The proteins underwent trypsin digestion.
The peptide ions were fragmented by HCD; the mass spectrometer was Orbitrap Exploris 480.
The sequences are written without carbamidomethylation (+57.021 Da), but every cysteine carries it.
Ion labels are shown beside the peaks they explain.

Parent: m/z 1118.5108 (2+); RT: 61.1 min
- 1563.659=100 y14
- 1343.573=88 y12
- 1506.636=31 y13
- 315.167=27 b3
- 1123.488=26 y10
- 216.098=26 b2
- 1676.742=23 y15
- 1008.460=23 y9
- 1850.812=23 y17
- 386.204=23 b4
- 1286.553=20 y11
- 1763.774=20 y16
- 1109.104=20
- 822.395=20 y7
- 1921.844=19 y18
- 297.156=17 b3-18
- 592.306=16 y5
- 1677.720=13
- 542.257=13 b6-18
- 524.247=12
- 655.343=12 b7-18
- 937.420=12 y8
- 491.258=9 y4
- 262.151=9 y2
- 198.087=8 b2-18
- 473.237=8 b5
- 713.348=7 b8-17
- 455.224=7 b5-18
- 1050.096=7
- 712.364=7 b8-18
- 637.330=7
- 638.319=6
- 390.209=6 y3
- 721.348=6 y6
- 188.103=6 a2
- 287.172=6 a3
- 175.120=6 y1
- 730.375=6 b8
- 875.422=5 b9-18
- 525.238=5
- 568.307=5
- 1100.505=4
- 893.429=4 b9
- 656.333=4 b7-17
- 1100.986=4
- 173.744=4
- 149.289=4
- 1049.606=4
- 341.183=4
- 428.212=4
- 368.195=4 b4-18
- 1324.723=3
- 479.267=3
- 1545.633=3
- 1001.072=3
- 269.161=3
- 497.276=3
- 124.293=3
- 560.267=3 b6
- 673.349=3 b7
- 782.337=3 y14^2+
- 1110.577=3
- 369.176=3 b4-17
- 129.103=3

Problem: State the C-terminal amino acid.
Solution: Arginine, R.

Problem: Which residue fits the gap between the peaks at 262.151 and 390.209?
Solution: The gap amounts to 128.058; the matching residue is glutamine (Q) at residue mass 128.059.

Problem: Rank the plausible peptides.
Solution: NTVASSLGYGYDADTETTQSR - near certain

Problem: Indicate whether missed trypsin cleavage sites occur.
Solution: No missed sites.

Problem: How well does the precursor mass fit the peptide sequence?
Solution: Calculation gives m/z 1118.5037, hence an error of +6.4 ppm.

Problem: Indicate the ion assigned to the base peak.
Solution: The peak at m/z 1563.659 is the ion y14, which here means the last 14 residues (GYGYDADTETTQSR), charge 1+.